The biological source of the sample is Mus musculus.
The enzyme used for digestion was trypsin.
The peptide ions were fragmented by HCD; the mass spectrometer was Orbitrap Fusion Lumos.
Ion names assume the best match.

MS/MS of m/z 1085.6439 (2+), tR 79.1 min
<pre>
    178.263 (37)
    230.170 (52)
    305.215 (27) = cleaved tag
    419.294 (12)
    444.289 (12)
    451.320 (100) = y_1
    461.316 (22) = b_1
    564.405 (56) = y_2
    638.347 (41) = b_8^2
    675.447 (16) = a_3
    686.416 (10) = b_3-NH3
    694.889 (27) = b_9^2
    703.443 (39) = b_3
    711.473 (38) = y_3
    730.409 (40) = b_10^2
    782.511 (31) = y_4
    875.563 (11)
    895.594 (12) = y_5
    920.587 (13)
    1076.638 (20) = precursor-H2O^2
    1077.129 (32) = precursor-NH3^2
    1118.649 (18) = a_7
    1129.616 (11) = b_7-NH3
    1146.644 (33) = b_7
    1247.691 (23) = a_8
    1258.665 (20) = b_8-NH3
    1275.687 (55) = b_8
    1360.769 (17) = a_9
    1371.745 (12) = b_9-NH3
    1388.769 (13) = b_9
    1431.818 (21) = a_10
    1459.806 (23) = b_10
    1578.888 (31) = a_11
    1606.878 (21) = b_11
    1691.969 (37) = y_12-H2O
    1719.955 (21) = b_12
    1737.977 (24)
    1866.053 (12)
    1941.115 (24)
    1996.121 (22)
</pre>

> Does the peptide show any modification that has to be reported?
Yes, the following: a TMTpro tag on the N-terminus and a TMTpro tag on K13.

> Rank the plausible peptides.
[TMTpro]-RIESLNEEIAFLK[TMTpro] (confidence 0.99)

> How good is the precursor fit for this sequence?
Taking 1085.6400 as the calculated m/z, the error equals +3.6 ppm.